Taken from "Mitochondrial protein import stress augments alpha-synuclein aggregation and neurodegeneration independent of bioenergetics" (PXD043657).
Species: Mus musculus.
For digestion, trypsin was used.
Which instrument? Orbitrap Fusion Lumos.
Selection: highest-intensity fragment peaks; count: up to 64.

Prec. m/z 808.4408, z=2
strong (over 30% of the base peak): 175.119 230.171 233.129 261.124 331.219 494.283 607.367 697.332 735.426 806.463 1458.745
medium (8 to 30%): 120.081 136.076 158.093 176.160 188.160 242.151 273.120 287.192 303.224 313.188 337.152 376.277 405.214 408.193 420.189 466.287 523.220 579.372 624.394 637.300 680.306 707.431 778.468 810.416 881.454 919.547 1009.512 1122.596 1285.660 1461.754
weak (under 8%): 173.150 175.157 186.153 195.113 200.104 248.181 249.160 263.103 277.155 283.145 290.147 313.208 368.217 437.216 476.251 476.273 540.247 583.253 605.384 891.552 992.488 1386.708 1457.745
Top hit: [TMT6plex]-TYLQALPYFDR, probability 99%
Elemental formula: C74[13C]4H115N16[15N]O20
Explained intensity: 84%
Source protein: NADH dehydrogenase [ubiquinone] iron-sulfur protein 2, mitochondrial (Ndufs2, Q91WD5)
Organism: Mus musculus
Order taken from the database: P7-Y8
Marked peaks:
120.081 → F immonium
136.076 → Y immonium
158.093 → y1-NH3
175.119 → y1
200.104 → internal QA
230.171 → cleaved tag
233.129 → internal PY-CO
242.151 → internal LQ
249.160 → internal YL-CO
261.124 → internal PY
263.103 → internal FD
273.120 → y2-NH3
277.155 → internal YL
290.147 → y2
303.224 → a1
313.188 → internal LQA
331.219 → b1
405.214 → internal YLQ
408.193 → internal PYF
420.189 → y3-NH3
437.216 → y3
466.287 → a2
476.251 → internal YLQA
476.273 → b2-H2O
494.283 → b2
523.220 → internal PYFD
579.372 → a3
583.253 → y4-NH3
607.367 → b3
680.306 → y5-NH3
697.332 → y5
707.431 → a4
735.426 → b4
778.468 → a5
806.463 → b5
810.416 → y6
881.454 → y7
891.552 → a6
919.547 → b6
992.488 → y8-NH3
1009.512 → y8
1122.596 → y9
1285.660 → y10